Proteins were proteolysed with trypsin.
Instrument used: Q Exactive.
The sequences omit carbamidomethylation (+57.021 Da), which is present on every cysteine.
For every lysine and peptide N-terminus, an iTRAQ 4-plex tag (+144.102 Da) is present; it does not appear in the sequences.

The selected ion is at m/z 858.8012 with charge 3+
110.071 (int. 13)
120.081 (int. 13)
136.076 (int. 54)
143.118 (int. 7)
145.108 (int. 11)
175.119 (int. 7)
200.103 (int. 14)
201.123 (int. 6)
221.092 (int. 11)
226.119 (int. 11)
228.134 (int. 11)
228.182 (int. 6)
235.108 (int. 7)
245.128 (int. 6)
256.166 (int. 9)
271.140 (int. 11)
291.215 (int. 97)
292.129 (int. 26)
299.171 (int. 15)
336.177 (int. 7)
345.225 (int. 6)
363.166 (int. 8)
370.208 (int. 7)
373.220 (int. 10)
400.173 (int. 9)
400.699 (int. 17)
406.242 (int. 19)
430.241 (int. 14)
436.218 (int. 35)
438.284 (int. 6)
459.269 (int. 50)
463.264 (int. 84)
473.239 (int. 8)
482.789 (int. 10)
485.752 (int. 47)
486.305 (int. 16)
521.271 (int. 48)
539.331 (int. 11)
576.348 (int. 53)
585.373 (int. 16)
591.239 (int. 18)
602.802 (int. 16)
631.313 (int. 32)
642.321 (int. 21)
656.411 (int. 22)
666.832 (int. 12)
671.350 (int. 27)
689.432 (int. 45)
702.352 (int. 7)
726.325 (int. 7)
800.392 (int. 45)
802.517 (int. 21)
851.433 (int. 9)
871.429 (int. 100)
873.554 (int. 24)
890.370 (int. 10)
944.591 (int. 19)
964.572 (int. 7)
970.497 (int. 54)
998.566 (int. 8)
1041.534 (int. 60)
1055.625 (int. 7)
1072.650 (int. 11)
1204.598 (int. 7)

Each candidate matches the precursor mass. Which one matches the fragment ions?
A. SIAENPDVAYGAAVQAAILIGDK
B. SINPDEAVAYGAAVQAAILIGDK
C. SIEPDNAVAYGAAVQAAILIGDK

Answer: B

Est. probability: 99%
Explained peaks:
ion	m/z
y_1	291.215
y_2	406.242
y_3	463.264
y_4	576.348
y_5	689.432
y_6	802.517
y_7	873.554
y_8	944.591
y_9	1072.650
b_2	345.225
b_3	459.269
b_5	671.350
b_6	800.392
b_7	871.429
b_8	970.497
b_9	1041.534
b_10	1204.598
y_9-NH3	1055.625
int(QA)	200.103
int(YG)	221.092
int(IN)	228.134
int(AY)	235.108
int(AAI)	256.166
int(QAA)	271.140
int(AYG)	292.129
int(AVQ)	299.171
int(AYGA)	363.166
int(AAVQ)	370.208
immonium Y	136.076
whole tag	145.108